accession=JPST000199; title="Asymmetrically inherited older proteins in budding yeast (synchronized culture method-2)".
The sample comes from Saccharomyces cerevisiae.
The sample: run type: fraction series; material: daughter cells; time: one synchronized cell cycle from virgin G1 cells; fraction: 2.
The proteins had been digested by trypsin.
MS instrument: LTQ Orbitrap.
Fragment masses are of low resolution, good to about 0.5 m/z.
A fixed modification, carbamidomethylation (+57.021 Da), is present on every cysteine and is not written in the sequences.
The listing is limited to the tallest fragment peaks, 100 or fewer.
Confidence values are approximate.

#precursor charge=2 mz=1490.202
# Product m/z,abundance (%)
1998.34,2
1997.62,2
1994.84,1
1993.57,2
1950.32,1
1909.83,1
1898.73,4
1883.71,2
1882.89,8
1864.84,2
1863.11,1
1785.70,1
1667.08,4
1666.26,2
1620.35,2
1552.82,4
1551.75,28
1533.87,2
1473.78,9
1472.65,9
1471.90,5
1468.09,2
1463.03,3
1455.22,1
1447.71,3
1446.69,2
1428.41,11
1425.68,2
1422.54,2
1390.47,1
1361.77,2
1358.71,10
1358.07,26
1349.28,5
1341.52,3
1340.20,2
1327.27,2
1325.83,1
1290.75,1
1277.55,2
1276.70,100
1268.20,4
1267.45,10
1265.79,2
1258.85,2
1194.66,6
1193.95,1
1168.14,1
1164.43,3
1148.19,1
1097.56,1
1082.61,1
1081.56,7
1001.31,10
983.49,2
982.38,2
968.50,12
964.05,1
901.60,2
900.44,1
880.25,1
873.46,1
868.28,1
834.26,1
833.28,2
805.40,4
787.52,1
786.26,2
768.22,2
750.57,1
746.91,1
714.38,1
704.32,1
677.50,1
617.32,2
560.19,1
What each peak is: y9 805.40; y10 +Y 968.50; y11 +L 1081.56; y12 +L 1194.66; y13 +F 1341.52; y15 +PL 1551.75; y16 +D 1667.08; y18 +SE 1882.89; y24++ 1276.70; y25++ +Y 1358.07; b6 786.26; b12 1428.41; b16 1898.73; y24-H2O++ 1267.45; y25-H2O++ 1349.28; y11 13C 1082.61; y15 13C 1552.82; y18 13C 1883.71
Peptide matches:
1. TYYPCTPVDSEDPLFLLYTSGSTGAPK | high, 99%
PTMs: only the fixed ones
Formula: C135H199N29O45S
Calculated monoisotopic mass: 2978.3896 Da
Cleavages seen: 11 of 26
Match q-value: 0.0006
Species: Saccharomyces cerevisiae
Neutral mass: 2978.389 Da